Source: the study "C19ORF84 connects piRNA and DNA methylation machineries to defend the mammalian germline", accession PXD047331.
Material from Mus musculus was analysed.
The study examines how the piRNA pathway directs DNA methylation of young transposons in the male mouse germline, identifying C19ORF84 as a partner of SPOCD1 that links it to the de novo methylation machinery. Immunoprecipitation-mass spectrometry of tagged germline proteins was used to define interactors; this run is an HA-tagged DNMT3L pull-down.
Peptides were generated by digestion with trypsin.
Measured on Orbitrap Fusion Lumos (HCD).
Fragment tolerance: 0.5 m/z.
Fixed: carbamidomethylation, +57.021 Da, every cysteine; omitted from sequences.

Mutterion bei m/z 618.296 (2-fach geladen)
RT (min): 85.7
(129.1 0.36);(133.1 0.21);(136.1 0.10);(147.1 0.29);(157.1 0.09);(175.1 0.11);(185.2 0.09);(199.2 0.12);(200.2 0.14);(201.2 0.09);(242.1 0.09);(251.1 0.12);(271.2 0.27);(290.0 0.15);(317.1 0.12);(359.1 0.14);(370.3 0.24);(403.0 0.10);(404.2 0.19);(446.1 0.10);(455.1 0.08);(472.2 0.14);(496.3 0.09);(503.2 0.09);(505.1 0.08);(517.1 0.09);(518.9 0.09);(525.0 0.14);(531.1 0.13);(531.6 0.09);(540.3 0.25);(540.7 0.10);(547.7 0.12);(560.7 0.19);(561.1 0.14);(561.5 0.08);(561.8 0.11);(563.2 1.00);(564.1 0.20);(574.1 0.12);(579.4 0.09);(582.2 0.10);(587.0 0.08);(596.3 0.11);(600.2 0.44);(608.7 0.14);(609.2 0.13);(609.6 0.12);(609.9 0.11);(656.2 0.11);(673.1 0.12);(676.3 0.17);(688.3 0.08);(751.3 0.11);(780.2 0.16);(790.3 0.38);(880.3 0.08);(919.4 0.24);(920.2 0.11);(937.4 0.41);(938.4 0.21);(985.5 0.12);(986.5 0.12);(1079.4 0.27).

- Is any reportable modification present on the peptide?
  No, none to report.

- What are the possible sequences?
  GVCENLPGSFR, 99%

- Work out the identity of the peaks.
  {"y1": 175.1, "y5": 563.2, "y6": 676.3, "y7": 790.3, "y8": 919.4, "y9": 1079.4, "y9^2+": 540.3, "b2": 157.1, "b3": 317.1, "b4": 446.1, "b6": 673.1, "b6-NH3": 656.2, "a2": 129.1, "parent-H2O^2+": 609.2, "y5 iso1": 564.1, "y8 iso1": 920.2}

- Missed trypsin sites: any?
  No missed cleavages.

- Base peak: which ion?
  m/z 563.2 is identified as y5, representing the last 5 residues (PGSFR), charge 1+.

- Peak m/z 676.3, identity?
  m/z 676.3 is identified as y6, representing the last 6 residues (LPGSFR), charge 1+.

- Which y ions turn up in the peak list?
  y1, y5, y6, y7, y8 and y9.